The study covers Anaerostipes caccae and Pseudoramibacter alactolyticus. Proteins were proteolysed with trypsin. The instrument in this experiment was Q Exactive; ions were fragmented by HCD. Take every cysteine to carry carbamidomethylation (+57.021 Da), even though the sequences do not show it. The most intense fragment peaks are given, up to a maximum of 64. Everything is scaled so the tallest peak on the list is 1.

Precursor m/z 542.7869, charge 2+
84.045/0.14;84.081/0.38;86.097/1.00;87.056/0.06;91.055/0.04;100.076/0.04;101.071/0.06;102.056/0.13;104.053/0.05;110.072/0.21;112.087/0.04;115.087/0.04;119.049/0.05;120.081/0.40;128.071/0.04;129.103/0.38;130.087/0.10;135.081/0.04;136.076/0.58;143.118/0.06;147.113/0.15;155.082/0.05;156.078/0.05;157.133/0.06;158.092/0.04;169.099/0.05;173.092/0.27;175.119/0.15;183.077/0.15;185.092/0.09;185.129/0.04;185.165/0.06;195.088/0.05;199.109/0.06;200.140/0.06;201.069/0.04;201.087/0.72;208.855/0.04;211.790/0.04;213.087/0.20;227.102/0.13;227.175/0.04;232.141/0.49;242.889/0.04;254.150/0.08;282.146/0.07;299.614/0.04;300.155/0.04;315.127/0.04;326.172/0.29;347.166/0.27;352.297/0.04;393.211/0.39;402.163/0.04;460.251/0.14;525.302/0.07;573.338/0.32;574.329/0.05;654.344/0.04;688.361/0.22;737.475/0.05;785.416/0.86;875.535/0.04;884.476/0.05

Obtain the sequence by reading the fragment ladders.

The uncharged mass of the precursor at m/z 542.7869 (2+) is 1083.559 Da.

The y ladder begins at 19.018 (water plus a proton) and is read from the C-terminus:
y1 175.119: +156.101 = R
y2 232.141: +57.022 = G
y3 347.166: +115.025 = maybe D
y4 460.251: +113.085 = L/I
y5 573.338: +113.087 = L/I
y6 688.361: +115.023 = D
y7 785.416: +97.055 = P
y8 884.476: +99.060 = V
Delta mass, final y ion to intact peptide (MH+): 200.09 = possibly A + E

b ladder from the N-terminus, baseline proton = 1.007:
b2 201.087: +200.080 = possibly A + E
b3 300.155: +99.068 = V

Sequence with mass gaps: [200.080 Da]VPDLL[115.025 Da]GR. Read L as L or I.

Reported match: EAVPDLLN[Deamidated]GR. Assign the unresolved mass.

Gap 200.080 -> EA (200.080)
Gap 115.025 -> N[Deamidated] (115.027)
The peptide's calculated mass is 1083.556 Da.

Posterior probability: 0.99
Explained peaks: immonium E-H2O = 84.045 | immonium L/I = 86.097 | a1 = 102.056 | immonium R-NH3 = 112.087 | y1-NH3 = 158.092 | a2 = 173.092 | y1 = 175.119 | b2-H2O = 183.077 | internal-PD-CO = 185.092 | b2 = 201.087 | internal-PD = 213.087 | internal-LL = 227.175 | y2 = 232.141 | b3-H2O = 282.146 | b3 = 300.155 | internal-PDL = 326.172 | y3 = 347.166 | y7^2 = 393.211 | y4 = 460.251 | y5 = 573.338 | y6 = 688.361 | y7 = 785.416 | y8 = 884.476